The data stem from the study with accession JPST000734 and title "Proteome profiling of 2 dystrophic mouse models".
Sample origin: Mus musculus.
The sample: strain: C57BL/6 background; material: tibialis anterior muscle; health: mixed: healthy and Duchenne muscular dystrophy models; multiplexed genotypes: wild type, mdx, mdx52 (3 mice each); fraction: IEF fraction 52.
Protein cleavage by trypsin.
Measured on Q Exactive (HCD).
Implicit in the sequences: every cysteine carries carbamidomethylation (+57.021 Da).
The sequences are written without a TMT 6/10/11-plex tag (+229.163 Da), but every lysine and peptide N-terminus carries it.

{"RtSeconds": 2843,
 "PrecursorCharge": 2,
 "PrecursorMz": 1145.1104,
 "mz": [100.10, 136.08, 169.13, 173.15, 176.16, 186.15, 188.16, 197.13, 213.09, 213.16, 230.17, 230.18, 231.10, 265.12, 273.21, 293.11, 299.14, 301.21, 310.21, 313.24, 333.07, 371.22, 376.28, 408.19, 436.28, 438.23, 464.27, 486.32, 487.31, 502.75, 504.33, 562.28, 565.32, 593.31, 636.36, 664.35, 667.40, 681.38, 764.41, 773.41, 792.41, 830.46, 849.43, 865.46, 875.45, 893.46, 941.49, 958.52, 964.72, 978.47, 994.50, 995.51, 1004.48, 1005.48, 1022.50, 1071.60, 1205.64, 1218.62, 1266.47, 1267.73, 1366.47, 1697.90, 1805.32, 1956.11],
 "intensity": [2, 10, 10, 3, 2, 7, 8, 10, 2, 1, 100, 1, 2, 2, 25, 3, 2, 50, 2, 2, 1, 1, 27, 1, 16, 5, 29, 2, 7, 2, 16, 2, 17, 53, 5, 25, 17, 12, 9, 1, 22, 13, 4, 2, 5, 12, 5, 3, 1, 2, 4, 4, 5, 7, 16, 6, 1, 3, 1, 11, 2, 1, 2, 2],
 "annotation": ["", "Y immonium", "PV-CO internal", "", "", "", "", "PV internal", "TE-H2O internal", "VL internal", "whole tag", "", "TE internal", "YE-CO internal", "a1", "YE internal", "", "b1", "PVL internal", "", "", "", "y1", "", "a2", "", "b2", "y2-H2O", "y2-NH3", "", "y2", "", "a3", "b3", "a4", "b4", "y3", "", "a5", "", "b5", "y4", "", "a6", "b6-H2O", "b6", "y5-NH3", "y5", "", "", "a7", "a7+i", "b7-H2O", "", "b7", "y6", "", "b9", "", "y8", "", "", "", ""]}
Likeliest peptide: AYEAQTEPVLQYYQK [almost certain, 99%]
Modified residues: only the fixed ones
Formula: C100[13C]8H163N21[15N]2O31
Matched intensity: 88%
Bonds covered: 13 of 14
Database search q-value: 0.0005
Protein: GTP:AMP phosphotransferase AK3, mitochondrial (Ak3, Q9WTP7)
Stretches of unproven order: P8-V9